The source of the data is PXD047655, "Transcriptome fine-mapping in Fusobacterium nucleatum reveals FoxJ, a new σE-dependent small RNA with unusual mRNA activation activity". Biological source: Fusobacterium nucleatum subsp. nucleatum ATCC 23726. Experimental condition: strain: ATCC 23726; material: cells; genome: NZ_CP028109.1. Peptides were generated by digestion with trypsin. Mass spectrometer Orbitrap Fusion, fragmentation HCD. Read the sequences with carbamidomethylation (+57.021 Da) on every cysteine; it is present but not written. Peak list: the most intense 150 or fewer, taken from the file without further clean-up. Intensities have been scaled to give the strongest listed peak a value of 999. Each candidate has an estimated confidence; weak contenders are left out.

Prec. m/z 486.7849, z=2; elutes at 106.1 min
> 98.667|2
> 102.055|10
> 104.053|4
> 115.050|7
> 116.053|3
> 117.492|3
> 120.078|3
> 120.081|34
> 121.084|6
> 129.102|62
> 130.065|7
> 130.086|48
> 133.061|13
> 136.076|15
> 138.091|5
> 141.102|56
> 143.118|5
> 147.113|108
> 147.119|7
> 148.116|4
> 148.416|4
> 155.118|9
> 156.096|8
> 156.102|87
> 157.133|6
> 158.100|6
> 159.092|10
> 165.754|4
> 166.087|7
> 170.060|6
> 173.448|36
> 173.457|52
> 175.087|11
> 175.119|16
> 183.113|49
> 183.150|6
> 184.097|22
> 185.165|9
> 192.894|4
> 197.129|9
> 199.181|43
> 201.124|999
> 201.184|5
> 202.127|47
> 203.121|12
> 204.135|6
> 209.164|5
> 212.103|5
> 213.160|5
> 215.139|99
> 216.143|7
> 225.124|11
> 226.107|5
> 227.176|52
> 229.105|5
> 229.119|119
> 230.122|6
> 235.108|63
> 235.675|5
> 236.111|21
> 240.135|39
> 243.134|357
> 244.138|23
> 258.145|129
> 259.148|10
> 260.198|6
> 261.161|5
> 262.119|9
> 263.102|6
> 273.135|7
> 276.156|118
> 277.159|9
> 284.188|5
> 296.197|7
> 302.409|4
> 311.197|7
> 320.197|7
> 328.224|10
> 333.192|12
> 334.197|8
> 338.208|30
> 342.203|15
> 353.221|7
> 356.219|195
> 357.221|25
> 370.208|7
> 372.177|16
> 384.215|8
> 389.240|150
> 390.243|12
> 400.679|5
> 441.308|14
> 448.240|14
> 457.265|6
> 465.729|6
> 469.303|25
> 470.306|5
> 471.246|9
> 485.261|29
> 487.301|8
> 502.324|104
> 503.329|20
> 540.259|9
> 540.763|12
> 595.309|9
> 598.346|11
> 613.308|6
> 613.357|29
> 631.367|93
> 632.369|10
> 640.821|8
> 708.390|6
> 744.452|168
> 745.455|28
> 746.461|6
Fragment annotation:
147.11	y1
276.16	y2
389.24	y3
502.32	y4
631.37	y5
744.45	y6
229.12	b2
342.20	b3
471.25	b4
129.10	y1-H2O
130.09	y1-NH3
258.15	y2-H2O
613.36	y5-H2O
201.12	a2
199.18	int IL-CO
215.14	int LE-CO
225.12	int LE-H2O
227.18	int IL
243.13	int LE
338.21	int ILE-H2O
356.22	int ILE
469.30	int ILEI
485.26	int EILE
102.06	imm. E
148.12	y1 M+1
202.13	a2 M+1
216.14	int LE-CO M+1
230.12	b2 M+1
244.14	int LE M+1
259.15	y2-H2O M+1
277.16	y2 M+1
357.22	int ILE M+1
390.24	y3 M+1
470.31	int ILEI M+1
503.33	y4 M+1
632.37	y5 M+1
745.46	y6 M+1
746.46	y6 M+2
ID: DILEILEK, 90% or DLIELIEK, 10%
Modifications: none | Calculated monoisotopic mass: 971.5539 Da | Precursor mass error: +1.4 ppm | Share of listed intensity explained: 77% | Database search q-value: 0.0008 | Source protein: Site-specific DNA-methyltransferase (adenine-specific) (dam, D5REZ5) | Protein positions: 321-328 | Organism: Fusobacterium nucleatum